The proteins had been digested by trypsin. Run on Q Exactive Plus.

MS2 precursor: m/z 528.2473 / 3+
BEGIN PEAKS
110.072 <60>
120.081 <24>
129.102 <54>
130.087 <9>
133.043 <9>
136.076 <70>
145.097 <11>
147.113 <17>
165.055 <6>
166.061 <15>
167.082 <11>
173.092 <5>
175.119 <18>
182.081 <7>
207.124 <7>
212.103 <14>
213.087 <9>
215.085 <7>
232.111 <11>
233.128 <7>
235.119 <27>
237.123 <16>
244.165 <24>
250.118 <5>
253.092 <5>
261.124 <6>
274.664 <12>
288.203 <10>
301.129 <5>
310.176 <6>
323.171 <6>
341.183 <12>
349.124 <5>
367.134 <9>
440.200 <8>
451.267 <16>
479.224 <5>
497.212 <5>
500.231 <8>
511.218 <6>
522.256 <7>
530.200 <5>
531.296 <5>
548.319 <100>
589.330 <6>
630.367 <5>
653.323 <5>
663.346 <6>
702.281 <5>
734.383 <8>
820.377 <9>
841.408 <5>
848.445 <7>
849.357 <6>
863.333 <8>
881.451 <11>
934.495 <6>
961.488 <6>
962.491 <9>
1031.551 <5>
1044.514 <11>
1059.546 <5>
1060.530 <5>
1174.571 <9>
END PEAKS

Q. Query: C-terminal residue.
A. Arginine, R.

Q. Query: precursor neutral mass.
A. 1581.720 Da; that is (m/z − 1.00728) times 3.

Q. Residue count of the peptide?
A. Peptide length = 13 residues.

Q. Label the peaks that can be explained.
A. immonium H 110.072 | immonium F 120.081 | immonium Y 136.076 | a2 145.097 | b2 173.092 | y1 175.119 | int DP 213.087 | int PY-CO 233.128 | int DH 253.092 | int PY 261.124 | y4++ 274.664 | y2 288.203 | int HY 301.129 | y5-H2O++ 323.171 | int NDH 367.134 | y3 451.267 | int NDHY 530.200 | y4-NH3 531.296 | y4 548.319 | y5 663.346 | b6 702.281 | y6 734.383 | b7 849.357 | y7 881.451 | y8 1044.514

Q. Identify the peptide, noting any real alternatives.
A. ATNDHYFADPYLR
Estimated confidence: near certain
Alternatives: n/a

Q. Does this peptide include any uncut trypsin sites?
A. Missed cleavages: none.

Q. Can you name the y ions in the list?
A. y1, y2, y3, y4, y5, y6, y7 and y8.

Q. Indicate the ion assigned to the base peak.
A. Identity of m/z 548.319: y4 - the last 4 residues (PYLR), charge 1+.